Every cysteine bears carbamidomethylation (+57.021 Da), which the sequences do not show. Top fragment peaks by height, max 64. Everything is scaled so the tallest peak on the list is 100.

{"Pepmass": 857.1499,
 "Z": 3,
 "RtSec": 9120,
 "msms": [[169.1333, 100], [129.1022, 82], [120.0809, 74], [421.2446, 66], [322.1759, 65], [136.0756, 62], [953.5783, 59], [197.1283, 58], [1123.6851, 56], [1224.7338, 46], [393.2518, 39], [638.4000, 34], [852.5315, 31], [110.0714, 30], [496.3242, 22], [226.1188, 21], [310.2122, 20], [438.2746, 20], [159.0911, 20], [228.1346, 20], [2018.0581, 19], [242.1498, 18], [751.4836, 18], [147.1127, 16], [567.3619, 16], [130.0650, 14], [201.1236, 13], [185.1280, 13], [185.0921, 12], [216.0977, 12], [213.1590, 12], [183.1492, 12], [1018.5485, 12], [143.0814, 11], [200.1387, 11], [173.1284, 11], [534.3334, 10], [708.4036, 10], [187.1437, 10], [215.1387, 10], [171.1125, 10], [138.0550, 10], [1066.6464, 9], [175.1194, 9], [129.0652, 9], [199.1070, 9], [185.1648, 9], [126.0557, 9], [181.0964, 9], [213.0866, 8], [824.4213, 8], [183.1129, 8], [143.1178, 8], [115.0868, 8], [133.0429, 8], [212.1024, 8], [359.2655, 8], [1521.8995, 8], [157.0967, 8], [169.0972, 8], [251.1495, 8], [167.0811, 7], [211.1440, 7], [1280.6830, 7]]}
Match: [-17.0265]-QIPVLQTNNGPSLTGLTTIAAHLVK, firm, 99%
Formula: C115H193N31O35 | Monoisotopic mass: 2568.4275 Da | Protein match: Eukaryotic translation elongation factor 1 epsilon-1 (EEF1E1, O43324) | Position in protein: 29-53 | Taxon: Homo sapiens | Observed mass: 2568.428 Da | Residues the ladder does not order: Q1-P3, Q6-G10, P11-L13, G15-L16, L23-V24
Matched peaks: y1 (147.1127), y3 (359.2655), y4 (496.3242), y5 (567.3619), y6 (638.4000), y7 (751.4836), y8 (852.5315), y9 (953.5783), y11 (1123.6851), y12 (1224.7338), y15 (1521.8995), b3 (322.1759), b4 (421.2446), b5 (534.3334), y1-H2O (129.1022), a2 (197.1283), a4 (393.2518), int AA-CO (115.0868), int AA (143.0814), int GL-CO (143.1178), int PS-CO (157.0967), int PS-H2O (167.0811), int GL (171.1125), int SL-CO (173.1284), int SL-H2O (183.1129), int IP-CO (183.1492), int PS (185.0921), int IA (185.1280), int VL-CO (185.1648), int LT-CO (187.1437), int SL (201.1236), int IP (211.1440), int VL (213.1590), int LT (215.1387), int TN (216.0977), int LQ (242.1498), int HL (251.1495), int IPV (310.2122), int PVLQ (438.2746), imm(H) (110.0714)

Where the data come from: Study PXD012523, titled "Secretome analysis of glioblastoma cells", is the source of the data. Sample organism: Homo sapiens. The peptides come from proteins digested with trypsin. Which instrument? Q Exactive.